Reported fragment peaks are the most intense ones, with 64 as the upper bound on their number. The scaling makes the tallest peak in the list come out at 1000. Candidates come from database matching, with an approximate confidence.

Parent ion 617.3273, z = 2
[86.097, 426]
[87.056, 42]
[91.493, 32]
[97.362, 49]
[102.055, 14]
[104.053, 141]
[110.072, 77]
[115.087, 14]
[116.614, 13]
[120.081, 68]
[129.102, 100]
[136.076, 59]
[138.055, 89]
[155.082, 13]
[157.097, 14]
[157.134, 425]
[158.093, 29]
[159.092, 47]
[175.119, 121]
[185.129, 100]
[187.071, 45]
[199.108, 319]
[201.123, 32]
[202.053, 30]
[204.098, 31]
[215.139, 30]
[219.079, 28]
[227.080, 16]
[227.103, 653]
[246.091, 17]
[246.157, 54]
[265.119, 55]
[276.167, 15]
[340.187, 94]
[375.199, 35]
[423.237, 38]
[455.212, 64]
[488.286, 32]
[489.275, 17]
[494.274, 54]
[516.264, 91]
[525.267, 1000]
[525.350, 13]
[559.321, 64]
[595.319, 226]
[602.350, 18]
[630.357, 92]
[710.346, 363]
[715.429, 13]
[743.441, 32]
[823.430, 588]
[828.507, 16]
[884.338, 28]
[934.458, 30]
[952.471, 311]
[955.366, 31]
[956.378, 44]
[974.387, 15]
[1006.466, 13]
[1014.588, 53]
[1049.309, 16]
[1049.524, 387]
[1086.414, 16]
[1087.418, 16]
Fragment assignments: {"y1 +R": 175.119, "y2 +T": 276.167, "y3 +F": 423.237, "y4 +A": 494.274, "y5 +T": 595.319, "y6 +D": 710.346, "y7 +I": 823.430, "y8 +E": 952.471, "y9 +P": 1049.524, "y9(2+)": 525.267, "b2 +AI": 185.129, "y1-17": 158.093, "y8-18": 934.458, "y9-18(2+)": 516.264, "a2": 157.134, "int PE-28": 199.108, "int PE": 227.103, "int IPE": 340.187, "int PEID": 455.212, "immonium L/I": 86.097, "immonium E": 102.055, "immonium F": 120.081}
Hits:
1) AIPEIDTAFTR (confident, 99%)
Calculated monoisotopic mass: 1232.6401 Da
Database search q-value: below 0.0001
Source protein: DEAD/DEAH box helicase domain protein (Pden_1743, A1B2U6)

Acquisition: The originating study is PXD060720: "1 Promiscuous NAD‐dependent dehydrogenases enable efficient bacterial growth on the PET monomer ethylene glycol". The analysed material came from Paracoccus denitrificans SD1. Protease: trypsin. For these measurements the instrument was Orbitrap Exploris 480 and fragmentation was done by HCD.